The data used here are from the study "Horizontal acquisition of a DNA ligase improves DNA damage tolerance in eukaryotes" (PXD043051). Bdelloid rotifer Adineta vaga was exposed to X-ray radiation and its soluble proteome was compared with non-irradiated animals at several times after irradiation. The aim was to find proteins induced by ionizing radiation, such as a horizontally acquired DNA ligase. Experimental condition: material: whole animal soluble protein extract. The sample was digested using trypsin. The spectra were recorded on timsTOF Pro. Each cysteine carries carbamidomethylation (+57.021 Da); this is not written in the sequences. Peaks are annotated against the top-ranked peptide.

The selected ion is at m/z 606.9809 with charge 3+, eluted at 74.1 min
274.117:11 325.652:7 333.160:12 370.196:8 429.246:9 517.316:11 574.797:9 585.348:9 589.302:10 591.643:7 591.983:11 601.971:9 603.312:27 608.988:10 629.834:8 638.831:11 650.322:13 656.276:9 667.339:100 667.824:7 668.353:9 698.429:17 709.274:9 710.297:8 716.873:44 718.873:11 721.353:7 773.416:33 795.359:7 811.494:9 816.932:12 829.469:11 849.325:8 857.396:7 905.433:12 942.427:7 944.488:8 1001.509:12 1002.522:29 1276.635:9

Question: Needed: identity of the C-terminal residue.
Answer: Residue: lysine (K).

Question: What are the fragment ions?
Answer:
mz,ion
429.246,y4
585.348,y5
698.429,y6
829.469,y7
944.488,y8
1001.509,y9
574.797,y10++
603.312,y11++
1276.635,y12
638.831,y12++
667.339,y13++
716.873,y14++
773.416,y15++
816.932,y16++
274.117,b2
629.834,y12-H2O++

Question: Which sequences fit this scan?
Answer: WSLVGAGFGDMLRPANK
ID confidence: confident